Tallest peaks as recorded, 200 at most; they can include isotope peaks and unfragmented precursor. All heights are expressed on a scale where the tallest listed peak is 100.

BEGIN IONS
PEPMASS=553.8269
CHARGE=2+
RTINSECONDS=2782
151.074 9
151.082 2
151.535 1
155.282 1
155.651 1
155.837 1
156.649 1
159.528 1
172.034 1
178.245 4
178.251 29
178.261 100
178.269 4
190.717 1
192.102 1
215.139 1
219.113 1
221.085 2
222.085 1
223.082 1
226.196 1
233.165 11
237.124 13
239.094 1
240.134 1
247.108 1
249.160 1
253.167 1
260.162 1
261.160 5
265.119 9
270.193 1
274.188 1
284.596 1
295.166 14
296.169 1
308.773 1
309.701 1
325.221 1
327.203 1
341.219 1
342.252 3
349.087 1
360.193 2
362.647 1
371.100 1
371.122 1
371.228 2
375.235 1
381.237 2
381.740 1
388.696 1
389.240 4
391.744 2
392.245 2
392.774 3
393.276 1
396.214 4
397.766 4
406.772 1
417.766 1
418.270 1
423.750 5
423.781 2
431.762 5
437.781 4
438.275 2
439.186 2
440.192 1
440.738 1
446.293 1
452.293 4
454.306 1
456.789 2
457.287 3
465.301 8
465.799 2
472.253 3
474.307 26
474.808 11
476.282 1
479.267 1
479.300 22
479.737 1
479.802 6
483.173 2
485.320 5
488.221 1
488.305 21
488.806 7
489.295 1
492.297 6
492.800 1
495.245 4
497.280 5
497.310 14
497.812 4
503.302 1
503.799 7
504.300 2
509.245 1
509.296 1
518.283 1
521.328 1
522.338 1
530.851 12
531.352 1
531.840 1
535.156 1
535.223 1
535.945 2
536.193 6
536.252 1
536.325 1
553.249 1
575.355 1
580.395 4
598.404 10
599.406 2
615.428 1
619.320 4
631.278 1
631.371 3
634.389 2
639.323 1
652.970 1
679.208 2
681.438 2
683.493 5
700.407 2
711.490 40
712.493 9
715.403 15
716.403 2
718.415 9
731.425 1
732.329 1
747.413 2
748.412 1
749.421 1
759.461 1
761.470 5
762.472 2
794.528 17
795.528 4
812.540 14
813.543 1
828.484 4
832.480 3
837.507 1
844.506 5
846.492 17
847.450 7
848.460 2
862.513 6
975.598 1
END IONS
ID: FLSKIEEKL (very likely, 90%)
Mods: none; Calculated monoisotopic mass: 1105.6383 Da; Explained intensity: 10%; Bonds covered: 6 of 8; Precursor neutral mass: 1105.639 Da; Stretches of unproven order: F1-L2, K8-L9
What each peak is: 389.240 [y3]; 518.283 [y4]; 631.371 [y5]; 759.461 [y6]; 846.492 [y7]; 423.750 [y7^2+]; 261.160 [b2]; 476.282 [b4]; 718.415 [b6]; 847.450 [b7]; 371.228 [y3-H2O]; 828.484 [y7-H2O]; 700.407 [b6-H2O]; 233.165 [a2]; 848.460 [b7 M+1]

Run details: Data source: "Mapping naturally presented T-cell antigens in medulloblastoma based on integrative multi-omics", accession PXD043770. Source species: Homo sapiens. Conditions of this sample: material: brain tumor tissue; clinical group: medulloblastoma; extract: HLA class I immunoprecipitation (W6/32). No protease was added before measurement. These are CID spectra acquired on Orbitrap Fusion Lumos.